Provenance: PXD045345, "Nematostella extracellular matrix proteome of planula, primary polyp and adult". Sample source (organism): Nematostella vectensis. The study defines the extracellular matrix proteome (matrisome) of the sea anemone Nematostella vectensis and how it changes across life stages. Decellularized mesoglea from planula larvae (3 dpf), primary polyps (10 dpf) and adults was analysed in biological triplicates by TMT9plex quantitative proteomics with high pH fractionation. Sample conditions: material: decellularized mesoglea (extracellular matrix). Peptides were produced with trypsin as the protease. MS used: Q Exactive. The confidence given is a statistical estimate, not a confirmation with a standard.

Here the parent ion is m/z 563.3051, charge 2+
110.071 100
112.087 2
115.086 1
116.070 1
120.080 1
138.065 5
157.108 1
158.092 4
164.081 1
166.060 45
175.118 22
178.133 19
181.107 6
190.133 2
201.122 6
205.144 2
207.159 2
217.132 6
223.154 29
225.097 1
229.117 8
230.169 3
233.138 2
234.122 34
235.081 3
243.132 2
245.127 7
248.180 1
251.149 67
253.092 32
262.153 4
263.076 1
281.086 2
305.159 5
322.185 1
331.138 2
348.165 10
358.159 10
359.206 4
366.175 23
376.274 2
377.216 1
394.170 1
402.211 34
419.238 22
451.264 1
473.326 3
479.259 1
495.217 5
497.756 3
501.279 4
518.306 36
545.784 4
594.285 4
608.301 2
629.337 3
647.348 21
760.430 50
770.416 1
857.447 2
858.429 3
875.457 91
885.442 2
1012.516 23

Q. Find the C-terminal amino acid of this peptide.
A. It is arginine (R).

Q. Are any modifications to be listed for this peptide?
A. No reportable modification.

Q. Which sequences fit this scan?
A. LHDIEVPFR - very strong

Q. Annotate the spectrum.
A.
110.071	immonium H
875.457	y7
251.149	b2
760.430	y6
518.306	y4
402.211	y3-NH3
253.092	internal HD
223.154	a2
366.175	b3
1012.516	y8
175.118	y1
419.238	y3
647.348	y5
358.159	internal DIE
348.165	b3-H2O
229.117	internal DI
245.127	internal PF
201.122	internal DI-CO
217.132	internal PF-CO
305.159	y2-NH3
495.217	internal HDIE
501.279	y4-NH3
158.092	y1-NH3
858.429	y7-NH3
497.756	y8-H2O 2+
629.337	y5-H2O
112.087	immonium R-NH3
857.447	y7-H2O
233.138	b2-H2O
608.301	b5
243.132	internal IE
120.080	immonium F
225.097	internal HD-CO
157.108	y1-H2O
322.185	y2
479.259	b4
451.264	a4

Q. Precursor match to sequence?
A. The calculated m/z is 563.3062, so the error is -1.9 ppm.

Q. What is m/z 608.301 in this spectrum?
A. That's b5 at m/z 608.301, in other words the first 5 residues (LHDIE), charge 1+.